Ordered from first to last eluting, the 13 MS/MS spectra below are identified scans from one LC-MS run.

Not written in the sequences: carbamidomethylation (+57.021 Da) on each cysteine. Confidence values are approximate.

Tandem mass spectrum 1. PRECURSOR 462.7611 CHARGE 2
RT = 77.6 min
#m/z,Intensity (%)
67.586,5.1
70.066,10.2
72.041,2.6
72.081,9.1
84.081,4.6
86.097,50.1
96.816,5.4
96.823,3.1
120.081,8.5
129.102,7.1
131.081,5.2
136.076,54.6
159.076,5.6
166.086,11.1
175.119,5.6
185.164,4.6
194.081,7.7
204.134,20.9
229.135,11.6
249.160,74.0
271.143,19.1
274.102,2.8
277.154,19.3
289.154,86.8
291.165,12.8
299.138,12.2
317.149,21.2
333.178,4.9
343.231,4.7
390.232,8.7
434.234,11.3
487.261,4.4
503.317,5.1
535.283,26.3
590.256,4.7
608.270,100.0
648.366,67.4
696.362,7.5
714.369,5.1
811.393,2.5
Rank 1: YILTTTGR - almost certain, 98%
Marked peaks: Imm-L/I (86.097), internal TG-CO (131.081), Imm-Y (136.076), internal TG (159.076), y1 (175.119), a2 (249.160), b2 (277.154), y4 (434.234), y5 (535.283), y6 (648.366)

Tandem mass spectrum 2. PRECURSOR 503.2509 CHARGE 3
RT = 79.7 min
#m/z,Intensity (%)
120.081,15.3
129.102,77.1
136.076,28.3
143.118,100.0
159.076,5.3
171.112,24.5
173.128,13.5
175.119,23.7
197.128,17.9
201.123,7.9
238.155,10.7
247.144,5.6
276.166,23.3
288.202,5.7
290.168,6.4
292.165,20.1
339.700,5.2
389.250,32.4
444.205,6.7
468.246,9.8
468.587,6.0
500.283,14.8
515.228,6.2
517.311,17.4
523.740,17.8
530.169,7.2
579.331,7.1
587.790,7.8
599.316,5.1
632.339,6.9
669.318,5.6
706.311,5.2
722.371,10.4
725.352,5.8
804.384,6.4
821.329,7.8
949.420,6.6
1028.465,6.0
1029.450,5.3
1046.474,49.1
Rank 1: GLYKPSDDDQLTR - almost certain, 99%
Marked peaks: Imm-Y (136.076), a2 (143.118), b2 (171.112), y1 (175.119), y2 (276.166), internal YK (292.165), y3 (389.250), y4-NH3 (500.283), y9-NH3^2 (515.228), y4 (517.311), y9^2 (523.740), internal PSDDD (530.169), y10^2 (587.790), y5 (632.339), y11^2 (669.318), y8 (949.420), y9-H2O (1028.465), y9-NH3 (1029.450), y9 (1046.474)

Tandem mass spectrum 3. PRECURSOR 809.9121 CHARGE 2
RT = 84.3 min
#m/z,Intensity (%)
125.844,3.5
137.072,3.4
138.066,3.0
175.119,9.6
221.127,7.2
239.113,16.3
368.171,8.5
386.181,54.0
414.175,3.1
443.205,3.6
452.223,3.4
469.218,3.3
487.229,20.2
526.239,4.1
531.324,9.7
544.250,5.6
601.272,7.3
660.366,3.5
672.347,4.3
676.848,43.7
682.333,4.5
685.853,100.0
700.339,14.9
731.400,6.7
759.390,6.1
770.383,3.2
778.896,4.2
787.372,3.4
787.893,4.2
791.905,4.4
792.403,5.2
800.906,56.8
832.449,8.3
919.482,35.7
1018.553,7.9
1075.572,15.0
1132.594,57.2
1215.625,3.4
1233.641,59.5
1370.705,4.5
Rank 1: TFHTGGVSTAETGVVR - almost certain, 99%
Marked peaks: y1 (175.119), a2 (221.127), internal HT (239.113), b3-H2O (368.171), b3 (386.181), internal FHTG (443.205), b4-H2O (469.218), b4 (487.229), b5-H2O (526.239), y5 (531.324), b5 (544.250), b6 (601.272), y6 (660.366), a7 (672.347), y14-H2O^2 (676.848), b7-H2O (682.333), y14^2 (685.853), b7 (700.339), y7 (731.400), y15^2 (759.390), b8 (787.372), parent-H2O^2 (800.906), y8 (832.449), y9 (919.482), y10 (1018.553), y11 (1075.572), y12 (1132.594), y13-H2O (1215.625), y13 (1233.641), y14 (1370.705)

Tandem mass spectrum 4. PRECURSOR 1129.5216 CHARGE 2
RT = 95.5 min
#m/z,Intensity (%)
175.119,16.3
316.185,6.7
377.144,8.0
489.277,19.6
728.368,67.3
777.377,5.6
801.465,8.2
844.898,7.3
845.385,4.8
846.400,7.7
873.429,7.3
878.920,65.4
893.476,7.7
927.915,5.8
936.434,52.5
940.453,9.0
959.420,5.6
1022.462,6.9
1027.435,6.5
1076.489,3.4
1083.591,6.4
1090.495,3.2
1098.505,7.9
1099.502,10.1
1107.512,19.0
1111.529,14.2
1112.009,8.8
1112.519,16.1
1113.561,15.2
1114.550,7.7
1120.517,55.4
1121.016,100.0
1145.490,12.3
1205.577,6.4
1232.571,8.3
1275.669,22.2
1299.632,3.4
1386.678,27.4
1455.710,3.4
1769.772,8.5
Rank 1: ITGDDWDRGEHVTGTEGVSAR - highly likely, 90%
Marked peaks: y1 (175.119), y5 (489.277), y14^2 (728.368), y16^2 (878.920), y17-NH3^2 (927.915), y17^2 (936.434), b8 (959.420), y19^2 (1022.462), y11 (1113.561), parent-H2O^2 (1120.517), parent-NH3^2 (1121.016), b10 (1145.490), y13 (1299.632), b16 (1769.772)

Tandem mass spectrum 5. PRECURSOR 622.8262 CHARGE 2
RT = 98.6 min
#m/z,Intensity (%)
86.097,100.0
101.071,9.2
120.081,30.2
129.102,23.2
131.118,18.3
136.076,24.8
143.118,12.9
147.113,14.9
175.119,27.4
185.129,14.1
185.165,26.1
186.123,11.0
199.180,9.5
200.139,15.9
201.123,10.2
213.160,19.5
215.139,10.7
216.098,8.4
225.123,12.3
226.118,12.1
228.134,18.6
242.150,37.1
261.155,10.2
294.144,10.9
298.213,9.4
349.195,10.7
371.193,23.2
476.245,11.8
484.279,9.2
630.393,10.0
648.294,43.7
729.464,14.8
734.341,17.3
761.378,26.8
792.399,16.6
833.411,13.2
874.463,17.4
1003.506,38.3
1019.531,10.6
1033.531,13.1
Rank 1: LQELIGDATER - almost certain, 99%
Marked peaks: Imm-L/I (86.097), Imm-Q (101.071), y1 (175.119), b2-NH3 (225.123), b2 (242.150), b3 (371.193), y4 (476.245), b4 (484.279), y6 (648.294), y7 (761.378), y8 (874.463), y9 (1003.506)

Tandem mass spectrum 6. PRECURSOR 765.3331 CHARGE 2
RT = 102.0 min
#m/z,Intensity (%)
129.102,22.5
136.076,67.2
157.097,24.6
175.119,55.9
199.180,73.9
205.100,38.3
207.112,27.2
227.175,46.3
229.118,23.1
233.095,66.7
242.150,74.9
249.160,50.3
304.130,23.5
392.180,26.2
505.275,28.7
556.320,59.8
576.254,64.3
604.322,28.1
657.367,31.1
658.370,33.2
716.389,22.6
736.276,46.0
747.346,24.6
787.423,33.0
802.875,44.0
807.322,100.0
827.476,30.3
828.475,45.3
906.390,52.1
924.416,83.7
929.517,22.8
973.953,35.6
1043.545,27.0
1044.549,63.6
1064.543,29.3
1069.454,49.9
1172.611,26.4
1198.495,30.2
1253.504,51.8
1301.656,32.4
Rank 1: TMVEYVACPSCGR - almost certain, 99%
Marked peaks: Imm-Y (136.076), y1 (175.119), a2 (205.100), b2 (233.095), internal VEY (392.180), y5 (576.254), y7 (807.322), y8 (906.390), y9 (1069.454), y10 (1198.495)

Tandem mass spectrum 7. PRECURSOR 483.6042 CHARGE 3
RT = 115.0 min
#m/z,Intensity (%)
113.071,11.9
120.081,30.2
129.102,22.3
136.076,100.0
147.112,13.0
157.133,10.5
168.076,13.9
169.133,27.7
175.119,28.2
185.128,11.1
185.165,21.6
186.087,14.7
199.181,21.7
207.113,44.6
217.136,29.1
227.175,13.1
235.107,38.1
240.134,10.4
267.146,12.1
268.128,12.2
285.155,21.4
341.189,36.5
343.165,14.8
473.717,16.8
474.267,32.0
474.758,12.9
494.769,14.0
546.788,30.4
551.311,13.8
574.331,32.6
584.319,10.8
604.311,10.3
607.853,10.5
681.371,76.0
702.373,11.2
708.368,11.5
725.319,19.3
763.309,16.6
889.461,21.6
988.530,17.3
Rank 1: YALLVEENKELK - highly likely, 90%
Marked peaks: y1-H2O (129.102), Imm-Y (136.076), y1 (147.112), a2 (207.113), b2 (235.107), y8^2 (494.769), y9^2 (551.311), y10^2 (607.853), y7 (889.461), y8 (988.530)

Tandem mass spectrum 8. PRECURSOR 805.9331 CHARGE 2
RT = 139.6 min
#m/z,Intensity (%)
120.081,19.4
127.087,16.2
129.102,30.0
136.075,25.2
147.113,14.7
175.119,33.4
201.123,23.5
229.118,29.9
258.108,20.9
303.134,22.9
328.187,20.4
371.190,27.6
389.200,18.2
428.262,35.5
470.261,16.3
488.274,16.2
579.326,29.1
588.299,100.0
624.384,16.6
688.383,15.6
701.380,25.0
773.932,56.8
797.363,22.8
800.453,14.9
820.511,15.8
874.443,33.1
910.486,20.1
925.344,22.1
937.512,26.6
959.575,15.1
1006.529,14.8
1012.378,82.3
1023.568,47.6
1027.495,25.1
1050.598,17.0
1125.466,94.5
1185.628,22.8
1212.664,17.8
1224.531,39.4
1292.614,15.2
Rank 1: SAAM(ox)ALLHVIPEQSK - highly likely, 90%
Marked peaks: y1-H2O (129.102), y1 (147.113), y5 (588.299), y6 (701.380), parent-CH4SO^2 (773.932), y7 (800.453), b9 (910.486), y8 (937.512), b10-CH4SO (959.575), b10 (1023.568), y9 (1050.598)

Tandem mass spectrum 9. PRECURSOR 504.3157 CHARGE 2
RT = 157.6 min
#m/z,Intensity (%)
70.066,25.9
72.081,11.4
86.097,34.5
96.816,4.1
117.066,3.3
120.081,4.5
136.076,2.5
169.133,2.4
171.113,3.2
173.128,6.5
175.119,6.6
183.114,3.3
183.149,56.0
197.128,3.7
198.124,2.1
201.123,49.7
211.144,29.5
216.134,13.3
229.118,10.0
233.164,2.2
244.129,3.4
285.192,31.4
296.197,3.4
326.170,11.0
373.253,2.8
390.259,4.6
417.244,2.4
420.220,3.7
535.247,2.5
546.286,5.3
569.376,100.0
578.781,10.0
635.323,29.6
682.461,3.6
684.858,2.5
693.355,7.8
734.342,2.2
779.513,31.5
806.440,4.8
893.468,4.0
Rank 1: DLPIPVVVR - almost certain, 99%
Marked peaks: Imm-P (70.066), Imm-V (72.081), Imm-L/I (86.097), internal PV-CO (169.133), y1 (175.119), internal LP-CO (183.149), internal PV (197.128), a2 (201.123), internal LP (211.144), b2 (229.118), y5^2 (285.192), internal PVV (296.197), b3 (326.170), y3 (373.253), y7^2 (390.259), y5 (569.376), y6 (682.461), y7 (779.513)

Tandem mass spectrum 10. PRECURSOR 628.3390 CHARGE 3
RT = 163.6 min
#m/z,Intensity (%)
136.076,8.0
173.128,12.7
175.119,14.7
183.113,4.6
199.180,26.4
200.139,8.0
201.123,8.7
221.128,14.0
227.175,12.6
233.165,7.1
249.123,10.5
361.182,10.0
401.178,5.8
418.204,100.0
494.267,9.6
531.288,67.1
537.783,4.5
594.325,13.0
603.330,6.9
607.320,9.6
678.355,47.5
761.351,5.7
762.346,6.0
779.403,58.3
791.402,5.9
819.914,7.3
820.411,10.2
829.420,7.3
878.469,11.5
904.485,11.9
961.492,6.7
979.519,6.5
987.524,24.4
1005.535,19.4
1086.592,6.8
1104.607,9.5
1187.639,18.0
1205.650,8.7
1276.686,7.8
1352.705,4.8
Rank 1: LLQDHPSLTVTFLGGER - almost certain, 99%
Marked peaks: internal SL-CO (173.128), y1 (175.119), internal SL-H2O (183.113), a2 (199.180), internal SL (201.123), internal TF-CO (221.128), b2 (227.175), internal TF (249.123), y3 (361.182), y4-NH3 (401.178), y4 (418.204), b9-H2O^2 (494.267), y5 (531.288), b11-H2O^2 (594.325), b11^2 (603.330), b5 (607.320), y6 (678.355), y7 (779.403), b7 (791.402), y15-H2O^2 (819.914), y15-NH3^2 (820.411), y8 (878.469), b8 (904.485), y9 (979.519), b9-H2O (987.524), b9 (1005.535), b10-H2O (1086.592), b10 (1104.607), b11-H2O (1187.639), b11 (1205.650), y12 (1276.686)

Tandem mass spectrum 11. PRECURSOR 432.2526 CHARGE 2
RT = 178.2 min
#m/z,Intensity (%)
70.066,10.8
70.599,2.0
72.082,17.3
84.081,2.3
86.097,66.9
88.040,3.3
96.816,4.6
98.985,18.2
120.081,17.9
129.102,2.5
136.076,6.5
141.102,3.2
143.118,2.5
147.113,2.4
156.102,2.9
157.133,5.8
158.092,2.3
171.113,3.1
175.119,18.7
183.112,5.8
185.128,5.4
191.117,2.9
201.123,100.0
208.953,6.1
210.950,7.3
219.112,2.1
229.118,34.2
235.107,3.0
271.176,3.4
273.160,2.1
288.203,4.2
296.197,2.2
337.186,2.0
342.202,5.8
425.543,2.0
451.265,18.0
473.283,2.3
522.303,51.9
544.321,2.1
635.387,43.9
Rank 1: DLLAYLR - almost certain, 99%
Marked peaks: Imm-L/I (86.097), a1 (88.040), Imm-Y (136.076), internal LA-CO (157.133), y1-NH3 (158.092), y1 (175.119), internal LA (185.128), a2 (201.123), b2 (229.118), internal AY (235.107), y2-NH3 (271.176), y2 (288.203), b3 (342.202), y3 (451.265), y4 (522.303), y5 (635.387)

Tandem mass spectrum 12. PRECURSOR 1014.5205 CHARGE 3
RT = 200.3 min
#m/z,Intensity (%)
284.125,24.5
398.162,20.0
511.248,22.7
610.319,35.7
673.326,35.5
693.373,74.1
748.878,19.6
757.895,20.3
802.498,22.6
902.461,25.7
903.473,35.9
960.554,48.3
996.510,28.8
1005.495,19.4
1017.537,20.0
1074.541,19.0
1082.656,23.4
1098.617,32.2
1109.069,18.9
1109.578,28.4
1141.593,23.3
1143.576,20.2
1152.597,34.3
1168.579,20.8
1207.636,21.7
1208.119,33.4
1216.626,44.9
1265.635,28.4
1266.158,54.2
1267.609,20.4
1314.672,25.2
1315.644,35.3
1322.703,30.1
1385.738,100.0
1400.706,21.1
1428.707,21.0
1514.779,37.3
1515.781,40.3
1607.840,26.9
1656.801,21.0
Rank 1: GGPGELVQSGQTGFLVEPDNVSALSDALKR - highly likely, 90%
Marked peaks: internal PGE (284.125), b5 (398.162), b6 (511.248), b7 (610.319), y13^2 (693.373), y14^2 (757.895), y9 (960.554), y21^2 (1109.069), y21^2 isotope (1109.578), y22^2 (1152.597), y23-NH3^2 (1208.119), y23^2 (1216.626), y24^2 (1266.158), y25^2 (1322.703), y13 (1385.738), b15 (1428.707), y14 (1514.779), y14 isotope (1515.781)

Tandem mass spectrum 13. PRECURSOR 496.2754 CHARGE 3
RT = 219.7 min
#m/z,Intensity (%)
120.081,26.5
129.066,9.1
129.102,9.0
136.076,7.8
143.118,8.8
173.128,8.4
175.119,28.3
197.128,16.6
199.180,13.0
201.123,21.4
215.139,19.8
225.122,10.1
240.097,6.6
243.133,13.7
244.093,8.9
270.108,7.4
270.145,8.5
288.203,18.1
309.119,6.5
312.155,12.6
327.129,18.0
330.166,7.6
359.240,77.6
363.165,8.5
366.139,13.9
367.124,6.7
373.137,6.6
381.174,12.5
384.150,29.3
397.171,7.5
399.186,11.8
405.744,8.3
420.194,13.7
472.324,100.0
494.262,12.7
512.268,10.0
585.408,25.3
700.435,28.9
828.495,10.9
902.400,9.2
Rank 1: ELSSLEQDLLALR - almost certain, 99%
Marked peaks: internal LS-CO (173.128), y1 (175.119), internal LS (201.123), a2 (215.139), b2-H2O (225.122), b2 (243.133), internal QD (244.093), y2 (288.203), b3-H2O (312.155), b3 (330.166), y3 (359.240), internal EQD (373.137), b4-H2O (399.186), y7-H2O^2 (405.744), y4 (472.324), b5-H2O (512.268), y5 (585.408), y6 (700.435), y7 (828.495)

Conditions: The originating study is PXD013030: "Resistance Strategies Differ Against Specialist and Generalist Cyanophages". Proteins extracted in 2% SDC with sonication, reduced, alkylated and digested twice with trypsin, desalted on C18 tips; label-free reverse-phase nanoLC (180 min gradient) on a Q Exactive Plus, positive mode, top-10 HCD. Sample details: organism: Synechococcus; treatment: cyanophage infection. Protein digestion was performed with trypsin. The data were collected using HCD fragmentation.